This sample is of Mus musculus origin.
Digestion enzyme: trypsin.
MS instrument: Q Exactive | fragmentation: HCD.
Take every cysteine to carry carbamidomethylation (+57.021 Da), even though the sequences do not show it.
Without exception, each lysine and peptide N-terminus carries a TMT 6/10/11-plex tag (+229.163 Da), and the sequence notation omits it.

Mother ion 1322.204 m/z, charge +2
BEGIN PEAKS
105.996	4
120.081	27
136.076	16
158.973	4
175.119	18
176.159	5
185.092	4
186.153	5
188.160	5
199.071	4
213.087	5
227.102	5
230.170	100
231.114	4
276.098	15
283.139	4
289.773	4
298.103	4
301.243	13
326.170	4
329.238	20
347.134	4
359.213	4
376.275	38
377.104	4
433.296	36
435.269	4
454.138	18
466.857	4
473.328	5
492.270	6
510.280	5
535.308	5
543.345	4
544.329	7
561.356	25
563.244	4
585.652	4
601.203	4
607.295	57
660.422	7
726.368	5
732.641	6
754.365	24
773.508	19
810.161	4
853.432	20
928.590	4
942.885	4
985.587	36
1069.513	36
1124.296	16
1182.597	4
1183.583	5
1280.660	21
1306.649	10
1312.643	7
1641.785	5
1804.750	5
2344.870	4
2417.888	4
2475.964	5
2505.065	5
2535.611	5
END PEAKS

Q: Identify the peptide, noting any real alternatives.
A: VM[+31.9898]DFVTDLEFTVPDLVQGK
Estimated probability: 0.90

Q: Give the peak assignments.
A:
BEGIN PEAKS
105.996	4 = none
120.081	27 = imm(F)
136.076	16 = none
158.973	4 = none
175.119	18 = none
176.159	5 = none
185.092	4 = internal PD-28
186.153	5 = none
188.160	5 = none
199.071	4 = none
213.087	5 = internal PD
227.102	5 = none
230.170	100 = cleaved tag
231.114	4 = none
276.098	15 = none
283.139	4 = none
289.773	4 = none
298.103	4 = none
301.243	13 = a1
326.170	4 = internal PDL
329.238	20 = b1
347.134	4 = none
359.213	4 = none
376.275	38 = y1
377.104	4 = none
433.296	36 = y2
435.269	4 = none
454.138	18 = none
466.857	4 = none
473.328	5 = none
492.270	6 = b2
510.280	5 = none
535.308	5 = none
543.345	4 = y3-18
544.329	7 = y3-17
561.356	25 = y3
563.244	4 = none
585.652	4 = none
601.203	4 = none
607.295	57 = b3
660.422	7 = y4
726.368	5 = a4
732.641	6 = none
754.365	24 = b4
773.508	19 = y5
810.161	4 = none
853.432	20 = b5
928.590	4 = none
942.885	4 = none
985.587	36 = y7
1069.513	36 = b7
1124.296	16 = none
1182.597	4 = b8
1183.583	5 = none
1280.660	21 = none
1306.649	10 = none
1312.643	7 = none
1641.785	5 = none
1804.750	5 = none
2344.870	4 = none
2417.888	4 = none
2475.964	5 = none
2505.065	5 = none
2535.611	5 = none
END PEAKS

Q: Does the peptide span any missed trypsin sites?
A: No.

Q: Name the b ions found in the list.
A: b1, b2, b3, b4, b5, b7 and b8.

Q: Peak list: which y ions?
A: y1, y2, y3, y4, y5 and y7.

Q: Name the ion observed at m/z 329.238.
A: m/z 329.238 represents b1, namely the first residue (V), charge 1+.